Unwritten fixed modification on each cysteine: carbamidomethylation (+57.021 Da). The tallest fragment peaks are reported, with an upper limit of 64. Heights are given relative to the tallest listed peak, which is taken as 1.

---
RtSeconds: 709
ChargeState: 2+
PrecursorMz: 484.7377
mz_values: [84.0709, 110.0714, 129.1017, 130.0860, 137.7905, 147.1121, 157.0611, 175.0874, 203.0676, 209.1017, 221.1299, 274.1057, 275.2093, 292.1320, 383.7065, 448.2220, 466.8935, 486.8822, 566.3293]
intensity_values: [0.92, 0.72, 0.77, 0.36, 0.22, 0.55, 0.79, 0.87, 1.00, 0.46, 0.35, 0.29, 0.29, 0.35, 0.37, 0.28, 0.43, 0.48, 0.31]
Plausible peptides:
1) SDAEYQKK 99%
Modifications: none
Explained intensity: 40%
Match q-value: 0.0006
Protein: Pneumococcal surface protein A (pspA, A0A0H2UMZ8)
Residues: 122-129
Organism: Streptococcus pneumoniae
Stretches of unproven order: S1-D2, Y5-Q6
Assigned peaks:
m/z 129.1017: y1-H2O
m/z 130.0860: y1-NH3
m/z 147.1121: y1
m/z 203.0676: b2
m/z 274.1057: b3
m/z 275.2093: y2
m/z 383.7065: y6++
m/z 566.3293: y4

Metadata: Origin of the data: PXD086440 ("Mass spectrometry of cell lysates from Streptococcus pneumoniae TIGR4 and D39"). The study's record names Streptococcus pneumoniae TIGR4 and Streptococcus pneumoniae D39. Recorded for this sample: strain: TIGR4; genotype: wild type; material: cell lysate; extract: size-exclusion fractions 4-5, >10 kDa, SDS-PAGE band. The peptides come from proteins digested with trypsin. The experiment used Q Exactive HF as its mass spectrometer.